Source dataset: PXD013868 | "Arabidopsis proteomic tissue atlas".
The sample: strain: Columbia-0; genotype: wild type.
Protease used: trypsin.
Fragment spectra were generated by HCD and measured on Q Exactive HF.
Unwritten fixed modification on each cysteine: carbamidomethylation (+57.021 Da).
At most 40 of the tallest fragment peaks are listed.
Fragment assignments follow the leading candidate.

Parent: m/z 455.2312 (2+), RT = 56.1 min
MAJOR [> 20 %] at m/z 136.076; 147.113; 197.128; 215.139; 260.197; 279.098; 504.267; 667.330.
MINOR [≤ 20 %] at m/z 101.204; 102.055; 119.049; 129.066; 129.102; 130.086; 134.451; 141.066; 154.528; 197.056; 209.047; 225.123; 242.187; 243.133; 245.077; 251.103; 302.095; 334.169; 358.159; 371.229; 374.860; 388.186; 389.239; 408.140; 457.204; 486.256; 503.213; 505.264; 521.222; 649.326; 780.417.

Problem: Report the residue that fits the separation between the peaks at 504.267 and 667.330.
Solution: Between the peaks lies a gap of 163.063, matching tyrosine (Y), for which the residue mass is 163.063.

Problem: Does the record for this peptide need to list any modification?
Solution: The answer is no.

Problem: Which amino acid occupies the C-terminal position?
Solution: Lysine (K).

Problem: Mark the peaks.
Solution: [(147.11, "y1 +K"), (260.20, "y2 +L"), (389.24, "y3 +E"), (504.27, "y4 +D"), (667.33, "y5 +Y"), (334.17, "y5²⁺"), (780.42, "y6 +L"), (243.13, "b2 +EL"), (521.22, "b4 +YD"), (129.10, "y1-H2O"), (130.09, "y1-NH3"), (242.19, "y2-H2O"), (371.23, "y3-H2O"), (486.26, "y4-H2O"), (225.12, "b2-H2O"), (388.19, "b3-H2O"), (503.21, "b4-H2O"), (102.06, "a1"), (215.14, "a2"), (245.08, "int(DE)"), (251.10, "int(YD-CO)"), (279.10, "int(YD)"), (358.16, "int(DEL)"), (408.14, "int(YDE)"), (136.08, "imm(Y)")]

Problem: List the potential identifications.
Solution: ELYDELK (prob. 0.99)

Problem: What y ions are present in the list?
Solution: y1, y2, y3, y4, y5 and y6.